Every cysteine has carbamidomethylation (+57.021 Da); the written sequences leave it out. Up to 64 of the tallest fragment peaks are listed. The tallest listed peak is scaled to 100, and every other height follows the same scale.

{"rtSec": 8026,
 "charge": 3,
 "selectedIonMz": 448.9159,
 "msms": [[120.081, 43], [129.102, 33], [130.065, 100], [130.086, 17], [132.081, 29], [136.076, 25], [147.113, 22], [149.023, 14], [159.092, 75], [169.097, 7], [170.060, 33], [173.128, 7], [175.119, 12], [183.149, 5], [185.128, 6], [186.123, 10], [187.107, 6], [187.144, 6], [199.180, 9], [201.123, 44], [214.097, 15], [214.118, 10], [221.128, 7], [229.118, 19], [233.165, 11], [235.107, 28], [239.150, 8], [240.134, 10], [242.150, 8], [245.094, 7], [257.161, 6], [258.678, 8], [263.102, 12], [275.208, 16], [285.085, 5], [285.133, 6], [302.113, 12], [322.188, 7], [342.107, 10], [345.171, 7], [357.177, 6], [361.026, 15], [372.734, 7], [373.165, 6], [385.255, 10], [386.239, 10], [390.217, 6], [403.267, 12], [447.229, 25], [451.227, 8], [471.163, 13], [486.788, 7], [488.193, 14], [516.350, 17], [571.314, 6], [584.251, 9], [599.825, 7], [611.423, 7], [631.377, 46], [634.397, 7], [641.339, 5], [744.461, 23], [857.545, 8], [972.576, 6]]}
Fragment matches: {"y1+": 147.11, "y2+": 275.21, "y3+": 403.27, "y4+": 516.35, "y4++": 258.68, "y5+": 631.38, "y6+": 744.46, "y6++": 372.73, "y7+": 857.55, "y8+": 972.58, "y8++": 486.79, "b2+": 373.17, "b3+": 488.19, "y1-H2O+": 129.10, "y1-NH3+": 130.09, "y3-H2O+": 385.26, "y3-NH3+": 386.24, "y9-NH3++": 571.31, "a2+": 345.17, "int DIQ": 357.18, "W immonium": 159.09}
Matches:
1. WWDIIDIQKK (almost certain, 99%)
Theoretical neutral mass: 1343.7238 Da; Mass error: +1.6 ppm; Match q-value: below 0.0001; Species: Homo sapiens; Neutral mass: 1343.726 Da

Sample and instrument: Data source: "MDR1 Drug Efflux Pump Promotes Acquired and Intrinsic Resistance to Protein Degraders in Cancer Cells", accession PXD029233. Sample: Homo sapiens. Recorded for this sample: strain: SUM159; material: cancer cells; resistance: MZ1-resistant; extract: total proteome. Protease: trypsin. Acquired with HCD fragmentation.